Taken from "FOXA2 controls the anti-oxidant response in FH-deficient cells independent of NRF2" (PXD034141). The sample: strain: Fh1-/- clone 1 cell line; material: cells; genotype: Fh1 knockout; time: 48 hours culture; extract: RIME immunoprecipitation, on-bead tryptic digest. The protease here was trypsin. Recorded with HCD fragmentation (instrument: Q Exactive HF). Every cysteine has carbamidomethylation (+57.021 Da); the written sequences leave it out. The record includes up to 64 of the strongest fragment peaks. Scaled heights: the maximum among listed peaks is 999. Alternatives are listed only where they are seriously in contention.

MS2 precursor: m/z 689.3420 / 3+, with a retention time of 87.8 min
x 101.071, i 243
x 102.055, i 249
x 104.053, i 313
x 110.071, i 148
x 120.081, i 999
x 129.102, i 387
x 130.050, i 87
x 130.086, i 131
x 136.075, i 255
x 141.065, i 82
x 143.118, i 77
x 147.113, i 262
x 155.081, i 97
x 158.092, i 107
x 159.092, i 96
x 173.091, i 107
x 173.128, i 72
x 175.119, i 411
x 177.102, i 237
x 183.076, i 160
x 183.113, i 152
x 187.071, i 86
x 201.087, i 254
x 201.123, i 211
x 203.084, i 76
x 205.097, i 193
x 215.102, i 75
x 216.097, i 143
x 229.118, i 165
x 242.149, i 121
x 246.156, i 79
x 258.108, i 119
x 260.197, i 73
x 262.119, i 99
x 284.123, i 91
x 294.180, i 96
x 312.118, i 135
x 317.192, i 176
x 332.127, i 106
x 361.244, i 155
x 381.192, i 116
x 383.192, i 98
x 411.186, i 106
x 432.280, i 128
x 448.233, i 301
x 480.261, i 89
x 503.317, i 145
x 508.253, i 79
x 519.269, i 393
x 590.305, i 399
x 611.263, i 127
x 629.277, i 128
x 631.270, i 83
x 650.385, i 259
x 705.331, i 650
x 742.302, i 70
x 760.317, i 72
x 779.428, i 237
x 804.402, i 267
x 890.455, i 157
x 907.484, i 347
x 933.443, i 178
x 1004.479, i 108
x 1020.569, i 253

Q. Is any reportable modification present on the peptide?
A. No, there is none to report.

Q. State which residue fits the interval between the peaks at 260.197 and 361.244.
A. A gap of 101.047 fits threonine (T), residue mass 101.048.

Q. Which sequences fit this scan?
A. EAEVEAMASQIQEFAATLK
Reliability: confident

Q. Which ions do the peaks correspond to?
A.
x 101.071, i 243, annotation Q immonium
x 102.055, i 249, annotation a1
x 104.053, i 313, annotation M immonium
x 110.071, i 148, annotation ?
x 120.081, i 999, annotation F immonium
x 129.102, i 387, annotation y1-18
x 130.050, i 87, annotation ?
x 130.086, i 131, annotation y1-17
x 136.075, i 255, annotation ?
x 141.065, i 82, annotation ?
x 143.118, i 77, annotation ?
x 147.113, i 262, annotation y1
x 155.081, i 97, annotation ?
x 158.092, i 107, annotation ?
x 159.092, i 96, annotation ?
x 173.091, i 107, annotation a2
x 173.128, i 72, annotation ?
x 175.119, i 411, annotation ?
x 177.102, i 237, annotation ?
x 183.076, i 160, annotation b2-18
x 183.113, i 152, annotation ?
x 187.071, i 86, annotation ?
x 201.087, i 254, annotation b2
x 201.123, i 211, annotation int. EV-28
x 203.084, i 76, annotation int. AM
x 205.097, i 193, annotation ?
x 215.102, i 75, annotation ?
x 216.097, i 143, annotation int. SQ
x 229.118, i 165, annotation int. EV
x 242.149, i 121, annotation int. QI
x 246.156, i 79, annotation ?
x 258.108, i 119, annotation int. QE
x 260.197, i 73, annotation y2
x 262.119, i 99, annotation ?
x 284.123, i 91, annotation ?
x 294.180, i 96, annotation ?
x 312.118, i 135, annotation b3-18
x 317.192, i 176, annotation ?
x 332.127, i 106, annotation int. EAM
x 361.244, i 155, annotation y3
x 381.192, i 116, annotation ?
x 383.192, i 98, annotation ?
x 411.186, i 106, annotation b4-18
x 432.280, i 128, annotation y4
x 448.233, i 301, annotation ?
x 480.261, i 89, annotation ?
x 503.317, i 145, annotation y5
x 508.253, i 79, annotation ?
x 519.269, i 393, annotation ?
x 590.305, i 399, annotation ?
x 611.263, i 127, annotation b6-18
x 629.277, i 128, annotation b6
x 631.270, i 83, annotation ?
x 650.385, i 259, annotation y6
x 705.331, i 650, annotation ?
x 742.302, i 70, annotation b7-18
x 760.317, i 72, annotation b7
x 779.428, i 237, annotation y7
x 804.402, i 267, annotation ?
x 890.455, i 157, annotation y8-17
x 907.484, i 347, annotation y8
x 933.443, i 178, annotation ?
x 1004.479, i 108, annotation ?
x 1020.569, i 253, annotation y9

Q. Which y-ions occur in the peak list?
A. y1, y2, y3, y4, y5, y6, y7, y8 and y9.

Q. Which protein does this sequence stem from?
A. Pericentrin (Pcnt, P48725), residues 1571 to 1589.

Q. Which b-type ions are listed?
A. b2, b6 and b7.